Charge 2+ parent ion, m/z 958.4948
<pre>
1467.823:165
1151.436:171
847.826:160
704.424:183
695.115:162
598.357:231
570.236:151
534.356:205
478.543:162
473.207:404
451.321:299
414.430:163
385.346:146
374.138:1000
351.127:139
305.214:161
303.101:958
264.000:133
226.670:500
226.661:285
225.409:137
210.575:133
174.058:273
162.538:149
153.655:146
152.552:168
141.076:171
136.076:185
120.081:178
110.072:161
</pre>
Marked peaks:
451.321 y1 +K[+304.2071]
598.357 y2 +M[+15.9949]
174.058 b1 +[+42.0106]-M
303.101 b2 +E
374.138 b3 +A
473.207 b4 +V
534.356 y2-CH4SO
136.076 imm Y
305.214 whole tag
Assignment: [+42.0106]-MEAVVNLYQEVM[+15.9949]K[+304.2071]
Posterior probability: 0.99
Formula: C78[13C]7H139N17[15N]2O26S2 | Theoretical neutral mass: 1914.9756 Da | Bonds covered: 6 of 12 | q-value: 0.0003 | Protein: Very long chain fatty acid elongase 1 (ELOVL1, Q9BW60) | Protein's organism: Homo sapiens | Neutral mass: 1914.975 Da

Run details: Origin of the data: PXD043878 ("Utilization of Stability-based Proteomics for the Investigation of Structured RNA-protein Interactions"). In terms of species, the sample is from Homo sapiens. Recorded for this sample: strain: LNCaP; material: nuclear lysate. For digestion, trypsin was used. Instrument: Orbitrap Exploris 480; fragmentation: HCD.